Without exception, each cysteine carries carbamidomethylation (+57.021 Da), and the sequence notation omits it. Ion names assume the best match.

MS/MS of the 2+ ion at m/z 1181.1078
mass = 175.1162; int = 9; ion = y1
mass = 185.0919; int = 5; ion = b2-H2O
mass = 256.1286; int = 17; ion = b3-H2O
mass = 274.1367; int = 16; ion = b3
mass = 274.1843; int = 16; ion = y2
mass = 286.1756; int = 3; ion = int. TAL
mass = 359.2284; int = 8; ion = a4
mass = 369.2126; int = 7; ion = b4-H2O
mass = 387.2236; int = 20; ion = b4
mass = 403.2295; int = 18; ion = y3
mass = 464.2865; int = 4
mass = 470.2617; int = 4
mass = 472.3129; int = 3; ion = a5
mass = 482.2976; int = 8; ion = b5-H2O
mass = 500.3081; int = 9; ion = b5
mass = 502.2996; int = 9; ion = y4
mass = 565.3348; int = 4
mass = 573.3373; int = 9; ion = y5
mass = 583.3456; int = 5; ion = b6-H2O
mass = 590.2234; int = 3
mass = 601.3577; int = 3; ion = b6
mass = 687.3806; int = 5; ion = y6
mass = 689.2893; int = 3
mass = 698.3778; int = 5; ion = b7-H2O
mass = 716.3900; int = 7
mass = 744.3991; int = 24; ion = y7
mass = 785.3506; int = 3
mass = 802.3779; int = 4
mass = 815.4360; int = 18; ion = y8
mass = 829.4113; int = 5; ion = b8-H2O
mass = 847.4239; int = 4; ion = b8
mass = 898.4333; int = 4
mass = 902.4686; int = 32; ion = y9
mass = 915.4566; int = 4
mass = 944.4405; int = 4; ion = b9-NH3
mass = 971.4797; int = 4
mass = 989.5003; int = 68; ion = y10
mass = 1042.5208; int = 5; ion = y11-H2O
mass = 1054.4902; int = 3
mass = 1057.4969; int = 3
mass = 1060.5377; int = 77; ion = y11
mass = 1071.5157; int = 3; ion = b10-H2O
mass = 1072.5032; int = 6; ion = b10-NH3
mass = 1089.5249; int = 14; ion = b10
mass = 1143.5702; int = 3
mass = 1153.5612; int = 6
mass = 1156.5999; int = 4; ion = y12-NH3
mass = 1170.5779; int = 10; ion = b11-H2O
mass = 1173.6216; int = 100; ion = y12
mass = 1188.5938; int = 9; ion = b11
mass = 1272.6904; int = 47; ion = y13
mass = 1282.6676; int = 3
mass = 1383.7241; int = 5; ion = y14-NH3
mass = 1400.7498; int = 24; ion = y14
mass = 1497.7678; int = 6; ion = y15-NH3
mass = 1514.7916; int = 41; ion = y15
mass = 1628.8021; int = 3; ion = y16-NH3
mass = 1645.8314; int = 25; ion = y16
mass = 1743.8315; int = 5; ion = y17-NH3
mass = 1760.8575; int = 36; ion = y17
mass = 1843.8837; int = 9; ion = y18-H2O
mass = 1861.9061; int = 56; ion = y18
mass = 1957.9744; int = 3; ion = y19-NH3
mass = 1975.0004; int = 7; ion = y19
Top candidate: TTALLTDMNQVLASSAGNAVEVR (firm)
Modifications: none
Molecular formula: C98H169N29O36S
Theoretical neutral mass: 2360.2006 Da
Error: +0.2 ppm
Bond coverage: 20 of 22
Order not fixed by the main ion series: T1-A3

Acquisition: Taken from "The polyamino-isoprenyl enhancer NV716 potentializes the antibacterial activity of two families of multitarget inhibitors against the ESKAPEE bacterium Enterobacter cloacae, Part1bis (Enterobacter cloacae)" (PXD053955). Taxonomy: Enterobacter cloacae. Recorded for this sample: strain: ATCC 23355; material: cell lysate; extract: streptavidin enrichment of click-labelled proteins. The digesting enzyme was trypsin. Acquired on Q Exactive Plus. Charge deconvolution was applied to those fragments whose charge was readable.